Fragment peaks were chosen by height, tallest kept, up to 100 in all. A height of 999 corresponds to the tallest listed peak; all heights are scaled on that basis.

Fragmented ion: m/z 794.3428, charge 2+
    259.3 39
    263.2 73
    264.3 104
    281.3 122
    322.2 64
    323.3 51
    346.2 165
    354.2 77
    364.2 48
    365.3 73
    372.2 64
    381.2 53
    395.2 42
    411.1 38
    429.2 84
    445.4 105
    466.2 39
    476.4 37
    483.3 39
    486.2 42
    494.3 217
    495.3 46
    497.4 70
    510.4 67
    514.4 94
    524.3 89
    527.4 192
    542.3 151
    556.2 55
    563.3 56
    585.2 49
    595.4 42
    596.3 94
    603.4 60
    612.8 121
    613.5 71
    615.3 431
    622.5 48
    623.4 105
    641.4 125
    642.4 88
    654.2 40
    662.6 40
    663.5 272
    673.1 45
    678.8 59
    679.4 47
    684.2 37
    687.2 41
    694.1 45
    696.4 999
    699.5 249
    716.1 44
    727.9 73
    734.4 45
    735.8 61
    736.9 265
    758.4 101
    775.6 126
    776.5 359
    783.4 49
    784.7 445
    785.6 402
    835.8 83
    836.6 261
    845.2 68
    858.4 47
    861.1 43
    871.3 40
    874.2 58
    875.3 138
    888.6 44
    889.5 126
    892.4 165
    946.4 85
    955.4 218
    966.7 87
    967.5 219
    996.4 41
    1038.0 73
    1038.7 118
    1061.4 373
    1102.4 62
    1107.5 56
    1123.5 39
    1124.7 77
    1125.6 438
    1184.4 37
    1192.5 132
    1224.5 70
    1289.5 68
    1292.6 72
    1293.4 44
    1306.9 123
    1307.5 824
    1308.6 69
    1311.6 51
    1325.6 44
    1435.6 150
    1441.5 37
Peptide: DFTVSAMHGDMDQK(+6)
Confidence in the match: 0.90
Could also be: none found
Elemental formula: C59[13C]6H100N18O24S2
Calculated monoisotopic mass: 1586.6801 Da
Precursor error: -5.7 ppm
Backbone bonds with an ion: 13 of 13
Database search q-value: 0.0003
Protein's organism: Mus musculus
Residues whose order the peaks leave open: none
Interpreted peaks:
* 281.3 = y(2)
* 527.4 = y(4)
* 699.5 = y(6)
* 836.6 = y(7)
* 967.5 = y(8)
* 1038.7 = y(9)
* 1125.6 = y(10)
* 563.3 = y(10)(2+)
* 1224.5 = y(11)
* 612.8 = y(11)(2+)
* 1325.6 = y(12)
* 663.5 = y(12)(2+)
* 736.9 = y(13)(2+)
* 364.2 = b(3)
* 889.5 = b(8)
* 946.4 = b(9)
* 1061.4 = b(10)
* 1192.5 = b(11)
* 1307.5 = b(12)
* 1435.6 = b(13)
* 264.3 = y(2)-NH3
* 510.4 = y(4)-NH3
* 1107.5 = y(10)-H2O
* 346.2 = b(3)-H2O
* 445.4 = b(4)-H2O
* 603.4 = b(6)-H2O
* 734.4 = b(7)-H2O
* 871.3 = b(8)-H2O
* 1289.5 = b(12)-H2O

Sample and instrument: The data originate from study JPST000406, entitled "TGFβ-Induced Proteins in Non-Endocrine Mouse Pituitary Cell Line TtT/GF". Species: Mus musculus. Experimental condition: strain: TtT/GF; material: cultured cells; silac mix: vehicle (light) and SB431542 TGFβ receptor I inhibitor (heavy); fraction: fraction 3. enzyme=trypsin. Source instrument: LTQ Orbitrap. Expect fragment mass errors of up to 0.5 m/z.